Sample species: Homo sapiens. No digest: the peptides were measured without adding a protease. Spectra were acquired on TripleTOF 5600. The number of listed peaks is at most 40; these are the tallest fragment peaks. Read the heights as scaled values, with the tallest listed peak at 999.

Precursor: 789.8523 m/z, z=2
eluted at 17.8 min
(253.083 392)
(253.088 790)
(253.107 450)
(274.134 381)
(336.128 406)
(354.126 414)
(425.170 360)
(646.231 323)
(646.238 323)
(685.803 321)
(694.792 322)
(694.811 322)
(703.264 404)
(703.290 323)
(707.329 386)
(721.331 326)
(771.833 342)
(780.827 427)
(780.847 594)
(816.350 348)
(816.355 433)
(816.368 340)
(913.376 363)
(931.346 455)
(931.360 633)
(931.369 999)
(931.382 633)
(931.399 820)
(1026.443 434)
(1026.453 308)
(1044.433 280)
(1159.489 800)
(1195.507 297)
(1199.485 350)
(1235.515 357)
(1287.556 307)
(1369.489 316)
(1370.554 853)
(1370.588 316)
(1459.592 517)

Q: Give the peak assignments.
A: b10+ 1159.489; b2+ 253.088; b8+ 931.382; prec-H2O++ 780.847; b13+ 1459.592; b3-H2O+ 336.128; b6+ 703.264; y3-H2O+ 274.134; b8-H2O+ 913.376; b7+ 816.350; b13-H2O++ 721.331; b5+ 646.238; b12++ 694.811; b12-H2O++ 685.803; b12-H2O+ 1370.588; b9-H2O+ 1026.453; b11+ 1287.556; b9+ 1044.433

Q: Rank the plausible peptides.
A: DHTYEGLDIDQTAT (almost certain, 99%)

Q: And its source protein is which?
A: B-cell antigen receptor complex-associated protein beta chain (CD79B, P40259), residues 193 to 206.

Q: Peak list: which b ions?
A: b2, b5, b6, b7, b8, b9, b10, b11, b12 and b13.

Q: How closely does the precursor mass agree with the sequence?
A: Since the calculated m/z is 789.8495, the error works out to +3.5 ppm.